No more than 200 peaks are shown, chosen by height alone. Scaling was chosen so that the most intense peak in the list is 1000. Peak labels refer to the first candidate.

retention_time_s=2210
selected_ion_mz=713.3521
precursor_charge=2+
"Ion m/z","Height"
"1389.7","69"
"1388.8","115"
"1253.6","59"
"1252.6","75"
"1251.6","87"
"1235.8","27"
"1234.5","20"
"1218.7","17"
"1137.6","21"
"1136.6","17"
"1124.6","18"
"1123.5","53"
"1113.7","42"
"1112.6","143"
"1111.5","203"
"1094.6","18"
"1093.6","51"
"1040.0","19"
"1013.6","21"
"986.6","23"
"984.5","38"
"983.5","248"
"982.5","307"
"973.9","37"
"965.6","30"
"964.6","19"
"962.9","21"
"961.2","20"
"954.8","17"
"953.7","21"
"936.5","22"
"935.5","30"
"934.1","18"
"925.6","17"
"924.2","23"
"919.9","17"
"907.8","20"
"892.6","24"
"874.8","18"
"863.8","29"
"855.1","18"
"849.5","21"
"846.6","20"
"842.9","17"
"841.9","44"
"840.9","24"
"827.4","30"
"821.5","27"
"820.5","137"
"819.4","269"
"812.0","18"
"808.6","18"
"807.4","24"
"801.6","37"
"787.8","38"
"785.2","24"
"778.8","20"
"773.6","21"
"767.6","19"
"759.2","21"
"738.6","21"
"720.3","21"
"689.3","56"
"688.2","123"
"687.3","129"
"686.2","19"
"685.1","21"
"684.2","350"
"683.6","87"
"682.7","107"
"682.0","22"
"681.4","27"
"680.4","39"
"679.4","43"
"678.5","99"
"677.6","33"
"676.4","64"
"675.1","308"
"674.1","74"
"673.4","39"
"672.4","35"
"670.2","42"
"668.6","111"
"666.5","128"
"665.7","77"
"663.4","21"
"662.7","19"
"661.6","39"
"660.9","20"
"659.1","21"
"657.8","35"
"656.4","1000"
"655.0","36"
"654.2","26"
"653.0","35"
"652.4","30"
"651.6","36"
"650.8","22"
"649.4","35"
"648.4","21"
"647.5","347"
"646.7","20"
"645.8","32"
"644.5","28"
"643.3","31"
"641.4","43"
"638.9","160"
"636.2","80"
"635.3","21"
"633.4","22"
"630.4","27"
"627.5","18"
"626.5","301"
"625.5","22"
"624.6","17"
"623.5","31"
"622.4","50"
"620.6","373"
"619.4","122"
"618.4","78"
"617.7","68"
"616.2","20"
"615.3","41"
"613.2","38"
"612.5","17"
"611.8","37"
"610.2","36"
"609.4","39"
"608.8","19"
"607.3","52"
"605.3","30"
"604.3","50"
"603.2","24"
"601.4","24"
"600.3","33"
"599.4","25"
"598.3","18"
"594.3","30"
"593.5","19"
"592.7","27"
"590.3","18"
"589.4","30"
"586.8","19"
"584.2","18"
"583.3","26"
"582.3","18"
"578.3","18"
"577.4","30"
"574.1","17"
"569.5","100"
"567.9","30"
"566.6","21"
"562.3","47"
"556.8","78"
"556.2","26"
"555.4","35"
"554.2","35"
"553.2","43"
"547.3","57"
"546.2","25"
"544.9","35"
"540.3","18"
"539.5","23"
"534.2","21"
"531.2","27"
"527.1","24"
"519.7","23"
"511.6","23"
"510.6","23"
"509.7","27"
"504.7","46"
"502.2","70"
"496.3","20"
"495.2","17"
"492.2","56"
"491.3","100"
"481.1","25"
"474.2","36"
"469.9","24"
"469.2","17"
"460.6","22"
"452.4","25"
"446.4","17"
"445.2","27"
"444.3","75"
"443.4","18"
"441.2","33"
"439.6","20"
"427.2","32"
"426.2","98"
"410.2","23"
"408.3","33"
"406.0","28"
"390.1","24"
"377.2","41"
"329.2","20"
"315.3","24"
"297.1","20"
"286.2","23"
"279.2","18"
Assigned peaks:
- y3, 377.2
- y4, 491.3
- y5, 619.4
- y7, 819.4
- y8, 982.5
- y9, 1111.5
- y10²⁺, 620.6
- b3, 315.3
- b4, 444.3
- b5, 607.3
- b6, 720.3
- b7, 807.4
- b8, 935.5
- b11, 1251.6
- b11²⁺, 626.5
- y4-NH3, 474.2
- y9-H2O, 1093.6
- b4-H2O, 426.2
- b5-H2O, 589.4
- b4 M+1, 445.2
- y7 M+1, 820.5
- b8 M+1, 936.5
- y9 M+1, 1112.6
- b11 M+1, 1252.6
Proposed sequence: DAKEYISKNSDR - secure, 99%
Precursor mass error: +0.1 ppm | Bond coverage: 9 of 11 | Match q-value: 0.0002 | Organism: Schizosaccharomyces pombe | Observed mass: 1424.690 Da

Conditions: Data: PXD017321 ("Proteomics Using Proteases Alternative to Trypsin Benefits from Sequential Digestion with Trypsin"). Species: Schizosaccharomyces pombe OY26. Sample conditions: strain: oy26; material: whole cell lysate; extract: in-gel digest with AspN. The proteins were cleaved with Asp-N. Data were collected with CID fragmentation on LTQ Orbitrap Elite. Fragments were measured at unit resolution, so match them within 0.5 m/z.